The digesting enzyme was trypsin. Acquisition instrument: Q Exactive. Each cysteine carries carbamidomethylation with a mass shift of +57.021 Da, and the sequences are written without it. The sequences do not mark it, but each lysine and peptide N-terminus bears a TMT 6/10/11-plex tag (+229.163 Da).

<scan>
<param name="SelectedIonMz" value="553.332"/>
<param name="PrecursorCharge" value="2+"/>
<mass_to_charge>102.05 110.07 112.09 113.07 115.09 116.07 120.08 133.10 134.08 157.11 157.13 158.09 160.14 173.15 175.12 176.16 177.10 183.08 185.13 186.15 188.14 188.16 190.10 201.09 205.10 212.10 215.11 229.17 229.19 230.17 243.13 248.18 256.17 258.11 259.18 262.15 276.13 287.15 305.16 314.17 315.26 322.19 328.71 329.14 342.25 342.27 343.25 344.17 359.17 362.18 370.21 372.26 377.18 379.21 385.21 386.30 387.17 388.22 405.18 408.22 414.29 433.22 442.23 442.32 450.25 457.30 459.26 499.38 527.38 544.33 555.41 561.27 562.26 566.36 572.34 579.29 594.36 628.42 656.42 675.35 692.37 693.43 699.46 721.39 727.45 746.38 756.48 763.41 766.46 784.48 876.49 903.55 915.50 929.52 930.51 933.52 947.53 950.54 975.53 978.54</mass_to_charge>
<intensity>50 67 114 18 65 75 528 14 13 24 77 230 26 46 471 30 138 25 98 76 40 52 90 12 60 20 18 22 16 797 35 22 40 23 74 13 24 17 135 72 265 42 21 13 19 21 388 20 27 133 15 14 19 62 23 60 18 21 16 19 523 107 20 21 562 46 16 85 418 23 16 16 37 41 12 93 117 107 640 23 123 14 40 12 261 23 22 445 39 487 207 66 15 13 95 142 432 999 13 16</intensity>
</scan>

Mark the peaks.
- y1+ +R, 175.12
- y2+ +F, 322.19
- y3+ +G, 379.21
- y4+ +A, 450.25
- y5+ +E, 579.29
- y6+ +I, 692.37
- y7+ +A, 763.41
- b1+ +L, 343.25
- b2+ +A, 414.29
- b3+ +I, 527.38
- b4+ +E, 656.42
- b5+ +A, 727.45
- b6+ +G, 784.48
- y1-H2O+, 157.11
- y1-NH3+, 158.09
- y2-NH3+, 305.16
- y3-NH3+, 362.18
- y4-NH3+, 433.22
- y5-H2O+, 561.27
- y5-NH3+, 562.26
- y6-NH3+, 675.35
- y7-NH3+, 746.38
- b6-H2O+, 766.46
- a1+, 315.26
- a2+, 386.30
- a3+, 499.38
- a4+, 628.42
- a5+, 699.46
- a6+, 756.48
- parent-H2O++, 544.33
- int(AI-CO), 157.13
- int(GF-CO), 177.10
- int(EA-H2O), 183.08
- int(AI), 185.13
- int(EA), 201.09
- int(GF), 205.10
- int(IE), 243.13
- int(EAG), 258.11
- int(AGF), 276.13
- int(AIE), 314.17
- int(AIEA), 385.21
- int(EAGF), 405.18
- imm(E), 102.05
- imm(R-NH3), 112.09
- imm(F), 120.08
- cleaved tag, 230.17

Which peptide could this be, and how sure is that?
LAIEAGFR
P(correct): 0.99
Close rivals: none

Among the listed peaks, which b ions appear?
b1, b2, b3, b4, b5 and b6.

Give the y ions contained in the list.
y1, y2, y3, y4, y5, y6 and y7.